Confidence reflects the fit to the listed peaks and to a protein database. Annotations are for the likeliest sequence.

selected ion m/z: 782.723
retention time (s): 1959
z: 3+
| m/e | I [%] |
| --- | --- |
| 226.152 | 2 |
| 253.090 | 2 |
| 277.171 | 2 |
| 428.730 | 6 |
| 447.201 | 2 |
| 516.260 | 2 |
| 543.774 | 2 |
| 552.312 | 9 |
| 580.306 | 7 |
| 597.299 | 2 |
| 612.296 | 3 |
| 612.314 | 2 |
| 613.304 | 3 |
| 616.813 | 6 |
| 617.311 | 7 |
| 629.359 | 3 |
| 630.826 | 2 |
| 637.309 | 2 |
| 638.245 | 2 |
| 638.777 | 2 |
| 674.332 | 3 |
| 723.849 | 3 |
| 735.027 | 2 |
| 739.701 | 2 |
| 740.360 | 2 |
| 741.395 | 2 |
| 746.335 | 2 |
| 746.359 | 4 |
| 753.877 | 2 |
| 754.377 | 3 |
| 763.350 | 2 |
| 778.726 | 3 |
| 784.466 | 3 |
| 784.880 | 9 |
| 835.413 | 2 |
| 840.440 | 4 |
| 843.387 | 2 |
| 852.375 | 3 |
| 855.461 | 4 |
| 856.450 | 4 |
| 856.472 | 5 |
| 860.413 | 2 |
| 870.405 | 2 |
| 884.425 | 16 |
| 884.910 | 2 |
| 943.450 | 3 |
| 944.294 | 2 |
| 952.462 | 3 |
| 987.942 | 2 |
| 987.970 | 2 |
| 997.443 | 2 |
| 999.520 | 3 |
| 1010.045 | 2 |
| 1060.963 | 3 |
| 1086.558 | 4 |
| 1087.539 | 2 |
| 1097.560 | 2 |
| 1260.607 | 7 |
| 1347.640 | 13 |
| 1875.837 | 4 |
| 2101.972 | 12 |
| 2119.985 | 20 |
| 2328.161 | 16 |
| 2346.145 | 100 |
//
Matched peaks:
y11^2+ 543.774
a5 552.312
b5 580.306
y12^2+ 612.296
y6 629.359
b11^2+ 674.332
b13^2+ 746.359
y14^2+ 753.877
y14^2+ isotope 754.377
y15^2+ 835.413
b7 840.440
y8 855.461
y17-H2O^2+ 943.450
y17^2+ 952.462
b18^2+ 987.942
y10 999.520
y11 1086.558
b10 1260.607
b11 1347.640
y19-H2O 2101.972
y19 2119.985
Plausible peptides:
- IITDHPYPWHSGSPEAGEKPK	99%
Calculated monoisotopic mass: 2345.1440 Da
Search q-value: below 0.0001
From protein: DEAD-box ATP-dependent RNA helicase RhpA (SAMN05444388_10243, A0A1M5ICJ9)
Position in protein: 370-390
Organism: Flavobacterium johnsoniae
Observed mass: 2345.147 Da
Order taken from the database: T3-D4, P8-W9, G12-S13, P14-E15, A16-E18, K19-K21

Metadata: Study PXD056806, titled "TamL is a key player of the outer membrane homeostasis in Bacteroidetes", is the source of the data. Origin (species): Flavobacterium johnsoniae. Experimental condition: medium: CYE medium. Digested with trypsin. Analysis was carried out on timsTOF Pro.